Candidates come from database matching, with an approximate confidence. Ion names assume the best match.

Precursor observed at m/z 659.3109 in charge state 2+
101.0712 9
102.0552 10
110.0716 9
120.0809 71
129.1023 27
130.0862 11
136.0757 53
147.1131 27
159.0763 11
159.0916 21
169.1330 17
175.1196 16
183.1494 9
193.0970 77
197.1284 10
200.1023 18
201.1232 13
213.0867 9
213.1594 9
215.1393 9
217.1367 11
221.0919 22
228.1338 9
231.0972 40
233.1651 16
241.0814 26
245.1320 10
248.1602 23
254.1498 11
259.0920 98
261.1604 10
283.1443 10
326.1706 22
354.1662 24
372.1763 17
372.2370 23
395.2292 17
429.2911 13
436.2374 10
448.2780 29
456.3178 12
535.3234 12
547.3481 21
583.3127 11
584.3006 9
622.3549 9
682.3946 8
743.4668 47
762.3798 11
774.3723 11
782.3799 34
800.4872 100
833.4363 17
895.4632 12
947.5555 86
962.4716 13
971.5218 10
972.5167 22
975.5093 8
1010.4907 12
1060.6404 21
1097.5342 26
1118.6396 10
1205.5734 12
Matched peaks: 147.1131 is y1; 248.1602 is y2; 395.2292 is y3; 622.3549 is y5; 782.3799 is y6; 895.4632 is y7; 1010.4907 is y8; 1097.5342 is y9; 221.0919 is b2; 129.1023 is y1-H2O; 130.0862 is y1-NH3; 193.0970 is a2; 120.0809 is immonium F; 136.0757 is immonium Y
Potential peptides:
#1 GYSDIC[+57.0215]NIFTK | confident
Formula: C58H88N14O19S
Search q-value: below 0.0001
Precursor neutral mass: 1316.607 Da
Residues the ladder does not order: G1-Y2, N7-I8
Likely interfering peptide: EEIFGPVVTVTK, 2+, precursor 659.87. Ions: 259.0920 is b2; 372.1763 is b3; 448.2780 is y4; 547.3481 is y5; 743.4668 is y7; 800.4872 is y8; 947.5555 is y9; 1060.6404 is y10

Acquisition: The protease here was trypsin. Fragmented by HCD.